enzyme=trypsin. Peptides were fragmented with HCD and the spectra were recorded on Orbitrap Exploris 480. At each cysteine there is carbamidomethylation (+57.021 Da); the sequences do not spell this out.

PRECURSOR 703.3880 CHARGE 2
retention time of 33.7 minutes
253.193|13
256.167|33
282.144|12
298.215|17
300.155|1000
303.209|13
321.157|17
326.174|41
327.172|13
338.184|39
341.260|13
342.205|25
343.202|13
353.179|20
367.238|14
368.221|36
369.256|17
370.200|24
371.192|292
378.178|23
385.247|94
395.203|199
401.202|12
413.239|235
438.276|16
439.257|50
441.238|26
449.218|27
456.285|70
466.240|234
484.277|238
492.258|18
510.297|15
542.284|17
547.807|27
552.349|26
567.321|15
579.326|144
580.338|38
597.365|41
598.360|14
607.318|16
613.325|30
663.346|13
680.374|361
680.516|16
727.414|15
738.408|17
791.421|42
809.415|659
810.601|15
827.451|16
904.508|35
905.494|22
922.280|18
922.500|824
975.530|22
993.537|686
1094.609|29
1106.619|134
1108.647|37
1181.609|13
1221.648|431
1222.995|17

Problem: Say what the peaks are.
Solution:
- y2 +YR, 338.184
- y3 +G, 395.203
- y4 +A, 466.240
- y5 +L, 579.326
- y6 +T, 680.374
- y7 +E, 809.415
- y8 +L, 922.500
- y9 +A, 993.537
- y10 +L, 1106.619
- y11 +D, 1221.648
- b3 +AID, 300.155
- b4 +L, 413.239
- b5 +A, 484.277
- b6 +L, 597.365
- b8 +ET, 827.451
- y2-17, 321.157
- y3-17, 378.178
- y4-17, 449.218
- y6-17, 663.346
- y9-18, 975.530
- b3-18, 282.144
- a4, 385.247
- a5, 456.285
- internal LAL, 298.215
- internal IDL, 342.205

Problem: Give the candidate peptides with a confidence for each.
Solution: AIDLALETLAGYR
Reliability: confident
Other candidates: n/a

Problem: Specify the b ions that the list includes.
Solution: b3, b4, b5, b6 and b8.